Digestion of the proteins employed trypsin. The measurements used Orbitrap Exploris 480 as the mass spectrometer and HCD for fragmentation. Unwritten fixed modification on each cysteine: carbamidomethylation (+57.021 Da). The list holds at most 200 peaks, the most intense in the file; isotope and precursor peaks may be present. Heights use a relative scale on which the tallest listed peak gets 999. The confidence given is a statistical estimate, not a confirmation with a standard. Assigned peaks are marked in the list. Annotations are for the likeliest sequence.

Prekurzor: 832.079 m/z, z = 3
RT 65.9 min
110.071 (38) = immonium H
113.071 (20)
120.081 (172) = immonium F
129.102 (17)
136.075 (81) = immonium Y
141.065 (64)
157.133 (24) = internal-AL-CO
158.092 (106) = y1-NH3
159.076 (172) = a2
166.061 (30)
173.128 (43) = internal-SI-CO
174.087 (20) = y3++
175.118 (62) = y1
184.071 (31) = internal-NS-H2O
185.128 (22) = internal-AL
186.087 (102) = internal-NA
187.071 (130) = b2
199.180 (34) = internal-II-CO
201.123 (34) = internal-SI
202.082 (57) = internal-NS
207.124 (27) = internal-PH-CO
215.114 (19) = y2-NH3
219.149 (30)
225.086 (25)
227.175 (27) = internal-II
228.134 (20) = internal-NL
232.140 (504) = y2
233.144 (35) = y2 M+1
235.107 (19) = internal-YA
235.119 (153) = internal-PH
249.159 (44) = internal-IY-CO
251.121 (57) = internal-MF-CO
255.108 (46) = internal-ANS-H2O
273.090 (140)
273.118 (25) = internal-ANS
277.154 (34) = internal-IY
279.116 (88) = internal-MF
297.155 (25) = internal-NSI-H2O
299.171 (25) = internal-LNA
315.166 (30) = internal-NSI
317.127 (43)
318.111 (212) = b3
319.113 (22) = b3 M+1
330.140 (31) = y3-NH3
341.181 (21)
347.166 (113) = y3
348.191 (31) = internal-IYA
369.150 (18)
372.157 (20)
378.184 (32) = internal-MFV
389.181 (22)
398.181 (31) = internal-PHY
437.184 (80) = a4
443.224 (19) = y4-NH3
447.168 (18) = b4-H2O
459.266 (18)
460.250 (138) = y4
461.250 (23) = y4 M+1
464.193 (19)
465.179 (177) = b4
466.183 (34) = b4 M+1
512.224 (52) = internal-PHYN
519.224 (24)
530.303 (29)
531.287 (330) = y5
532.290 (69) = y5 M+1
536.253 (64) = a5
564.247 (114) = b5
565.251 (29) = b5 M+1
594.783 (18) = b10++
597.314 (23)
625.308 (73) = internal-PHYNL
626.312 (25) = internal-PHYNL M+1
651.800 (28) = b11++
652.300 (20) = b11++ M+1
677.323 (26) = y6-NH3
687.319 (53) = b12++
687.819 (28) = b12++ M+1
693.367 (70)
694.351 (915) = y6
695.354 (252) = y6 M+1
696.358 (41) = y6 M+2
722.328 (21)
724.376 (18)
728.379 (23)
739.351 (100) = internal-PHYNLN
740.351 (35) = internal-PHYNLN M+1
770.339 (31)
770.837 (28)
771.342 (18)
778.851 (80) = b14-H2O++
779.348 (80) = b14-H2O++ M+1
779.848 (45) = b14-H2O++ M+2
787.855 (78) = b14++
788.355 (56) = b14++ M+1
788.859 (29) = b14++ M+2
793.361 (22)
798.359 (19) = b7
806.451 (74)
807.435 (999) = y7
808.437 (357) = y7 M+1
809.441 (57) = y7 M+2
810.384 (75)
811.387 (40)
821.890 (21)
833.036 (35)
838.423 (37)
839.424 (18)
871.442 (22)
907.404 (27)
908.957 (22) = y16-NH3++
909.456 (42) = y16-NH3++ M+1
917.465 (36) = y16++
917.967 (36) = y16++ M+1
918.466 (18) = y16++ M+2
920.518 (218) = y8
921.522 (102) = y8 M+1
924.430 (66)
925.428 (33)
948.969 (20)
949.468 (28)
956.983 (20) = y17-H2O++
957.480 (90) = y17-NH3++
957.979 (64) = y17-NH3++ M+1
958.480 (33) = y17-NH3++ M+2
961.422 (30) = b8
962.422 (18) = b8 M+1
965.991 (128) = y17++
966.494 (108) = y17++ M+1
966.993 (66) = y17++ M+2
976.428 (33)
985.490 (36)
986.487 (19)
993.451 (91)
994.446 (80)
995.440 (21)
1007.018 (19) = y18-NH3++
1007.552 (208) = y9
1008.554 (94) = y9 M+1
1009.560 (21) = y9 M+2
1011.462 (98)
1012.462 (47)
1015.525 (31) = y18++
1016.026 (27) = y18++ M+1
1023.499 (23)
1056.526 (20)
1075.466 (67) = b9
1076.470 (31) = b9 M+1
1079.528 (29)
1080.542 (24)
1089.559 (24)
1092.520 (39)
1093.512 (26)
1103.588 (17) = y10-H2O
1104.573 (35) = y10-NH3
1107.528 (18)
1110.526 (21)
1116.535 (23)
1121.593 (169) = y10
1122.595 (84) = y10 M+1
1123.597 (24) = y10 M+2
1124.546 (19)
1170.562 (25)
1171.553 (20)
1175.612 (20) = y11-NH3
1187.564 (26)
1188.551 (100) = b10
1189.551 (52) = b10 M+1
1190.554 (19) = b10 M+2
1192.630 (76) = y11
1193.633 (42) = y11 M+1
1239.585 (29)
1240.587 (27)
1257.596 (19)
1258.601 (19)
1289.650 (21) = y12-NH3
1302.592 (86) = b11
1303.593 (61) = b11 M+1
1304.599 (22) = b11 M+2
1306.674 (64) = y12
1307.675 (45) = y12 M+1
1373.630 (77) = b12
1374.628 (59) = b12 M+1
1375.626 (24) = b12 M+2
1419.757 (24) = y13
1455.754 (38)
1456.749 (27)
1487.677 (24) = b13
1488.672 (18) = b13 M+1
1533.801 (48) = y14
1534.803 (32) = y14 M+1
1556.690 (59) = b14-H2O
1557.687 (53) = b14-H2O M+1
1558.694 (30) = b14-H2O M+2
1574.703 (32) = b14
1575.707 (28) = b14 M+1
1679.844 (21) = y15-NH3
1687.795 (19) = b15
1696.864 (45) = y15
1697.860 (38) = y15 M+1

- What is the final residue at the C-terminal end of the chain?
  Arginine, i.e. R.

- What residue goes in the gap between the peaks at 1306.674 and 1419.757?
  The residue matching the gap of 113.083 is leucine or isoleucine (L/I), residue mass 113.084.

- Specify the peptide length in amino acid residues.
  Its length is 22 residues.

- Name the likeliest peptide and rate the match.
  N(deam)AMFVPHYNLNANSIIYALN(deam)GR (firm, 98%)